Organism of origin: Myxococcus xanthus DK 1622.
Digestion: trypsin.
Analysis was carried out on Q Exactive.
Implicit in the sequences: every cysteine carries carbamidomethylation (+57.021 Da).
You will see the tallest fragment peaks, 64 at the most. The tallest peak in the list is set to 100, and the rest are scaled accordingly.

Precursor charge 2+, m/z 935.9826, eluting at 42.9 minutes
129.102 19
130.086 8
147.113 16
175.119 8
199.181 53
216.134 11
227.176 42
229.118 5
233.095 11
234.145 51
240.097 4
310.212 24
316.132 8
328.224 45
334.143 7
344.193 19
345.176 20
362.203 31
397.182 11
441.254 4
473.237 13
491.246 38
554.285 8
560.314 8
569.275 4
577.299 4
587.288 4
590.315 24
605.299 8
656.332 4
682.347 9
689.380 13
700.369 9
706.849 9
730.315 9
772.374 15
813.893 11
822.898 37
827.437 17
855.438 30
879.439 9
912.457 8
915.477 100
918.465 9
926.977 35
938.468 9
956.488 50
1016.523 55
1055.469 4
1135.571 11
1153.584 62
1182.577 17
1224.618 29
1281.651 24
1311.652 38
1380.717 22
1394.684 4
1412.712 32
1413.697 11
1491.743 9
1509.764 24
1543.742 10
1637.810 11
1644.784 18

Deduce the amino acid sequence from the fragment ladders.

The precursor at m/z 935.9826, charge 2+, has a neutral mass of 1869.951 Da.

Here is the y series, read from the C-terminus and starting from water plus a proton (19.018):
y1 147.113: +128.095 = K
y2 234.145: +87.032 = S
y3 362.203: +128.058 = Q
y4 491.246: +129.043 = E
y5 590.315: +99.069 = V
y6 689.380: +99.065 = V
y8 915.477: +226.097 = a gap (could be E + P, in either order)
y9 1016.523: +101.046 = T
y10 1153.584: +137.061 = H
y11 1224.618: +71.034 = A
y12 1311.652: +87.034 = S
y13 1412.712: +101.060 = T
y14 1543.742: +131.030 = M
y15 1644.784: +101.042 = T
Gap from the last y ion to MH+: 226.17 = maybe L/I + L/I

From a start of one proton (1.007), the b ions read from the N-terminal end:
b2 227.176: +226.169 = maybe L/I + L/I
b3 328.224: +101.048 = T
b5 560.314: +232.090 = a gap (could be M + T, in either order)
b ion 855.438: +295.124 = a gap, not read here
b ion 956.488: +101.050 = T
b ion 1182.577: +226.089 = a gap (could be E + P, in either order)
b ion 1281.651: +99.074 = V
b ion 1380.717: +99.066 = V
b ion 1509.764: +129.047 = E
b ion 1637.810: +128.046 = Q
From the final b ion to the full peptide (MH+, water subtracted): 215.14 = a gap (could be K + S, in either order)

Sequence with mass gaps: {226.169}TMTSAHT{226.089}VVEQSK.

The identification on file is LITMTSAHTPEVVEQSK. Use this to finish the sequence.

Gap 226.169 -> LI (226.168)
Gap 226.089 -> PE (226.095)
The peptide's calculated mass is 1869.951 Da.

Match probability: 99%
Fragment matches: 129.10 y1-H2O+ | 130.09 y1-NH3+ | 147.11 y1+ | 199.18 a2+ | 216.13 y2-H2O+ | 227.18 b2+ | 229.12 int(EV) | 233.10 int(TM) | 234.15 y2+ | 310.21 b3-H2O+ | 316.13 int(TMT-H2O) | 328.22 b3+ | 334.14 int(TMT) | 344.19 y3-H2O+ | 345.18 y3-NH3+ | 362.20 y3+ | 397.18 int(TSAH) | 441.25 b4-H2O+ | 473.24 y4-H2O+ | 491.25 y4+ | 554.29 int(PEVVE) | 560.31 b5+ | 577.30 y10++ | 590.32 y5+ | 656.33 y12++ | 689.38 y6+ | 700.37 b7-H2O+ | 706.85 y13++ | 772.37 y14++ | 813.89 y15-H2O++ | 822.90 y15++ | 855.44 b8+ | 879.44 y16++ | 915.48 y8+ | 926.98 precursor-H2O++ | 938.47 b9-H2O+ | 956.49 b9+ | 1016.52 y9+ | 1135.57 y10-H2O+ | 1153.58 y10+ | 1182.58 b11+ | 1224.62 y11+ | 1281.65 b12+ | 1311.65 y12+ | 1380.72 b13+ | 1394.68 y13-H2O+ | 1412.71 y13+ | 1491.74 b14-H2O+ | 1509.76 b14+ | 1543.74 y14+ | 1637.81 b15+ | 1644.78 y15+